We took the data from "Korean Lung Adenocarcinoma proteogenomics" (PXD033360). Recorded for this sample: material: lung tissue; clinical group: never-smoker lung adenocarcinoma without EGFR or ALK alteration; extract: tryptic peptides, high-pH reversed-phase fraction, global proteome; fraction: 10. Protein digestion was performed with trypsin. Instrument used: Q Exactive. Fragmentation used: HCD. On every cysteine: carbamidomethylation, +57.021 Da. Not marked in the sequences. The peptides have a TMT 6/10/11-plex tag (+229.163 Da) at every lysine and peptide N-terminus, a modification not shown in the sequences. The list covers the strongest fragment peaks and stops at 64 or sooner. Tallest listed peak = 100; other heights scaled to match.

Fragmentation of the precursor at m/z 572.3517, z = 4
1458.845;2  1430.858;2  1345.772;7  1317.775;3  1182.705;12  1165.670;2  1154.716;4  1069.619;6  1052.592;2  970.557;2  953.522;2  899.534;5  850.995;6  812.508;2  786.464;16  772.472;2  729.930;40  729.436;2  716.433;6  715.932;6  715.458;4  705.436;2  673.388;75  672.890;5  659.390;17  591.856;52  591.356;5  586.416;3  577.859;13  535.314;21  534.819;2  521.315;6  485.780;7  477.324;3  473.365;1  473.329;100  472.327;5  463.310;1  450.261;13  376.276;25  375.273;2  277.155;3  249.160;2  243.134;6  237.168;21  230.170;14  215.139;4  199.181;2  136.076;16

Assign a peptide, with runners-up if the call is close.
GLVREDAVLYLLEIPK (confidence 99%)

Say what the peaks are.
376.276,y1
473.329,y2
237.168,y2++
586.416,y3
715.458,y4
450.261,b6++
970.557,b7
485.780,b7++
1069.619,b8
535.314,b8++
1182.705,b9
591.856,b9++
1345.772,b10
673.388,b10++
1458.845,b11
729.930,b11++
850.995,b13++
953.522,b7-NH3
1052.592,b8-NH3
1165.670,b9-NH3
1154.716,a9
1317.775,a10
1430.858,a11
215.139,internal LE-CO
243.134,internal LE
249.160,internal LY-CO
277.155,internal LY
136.076,immonium Y
230.170,tag ion

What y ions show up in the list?
y1, y2, y3 and y4.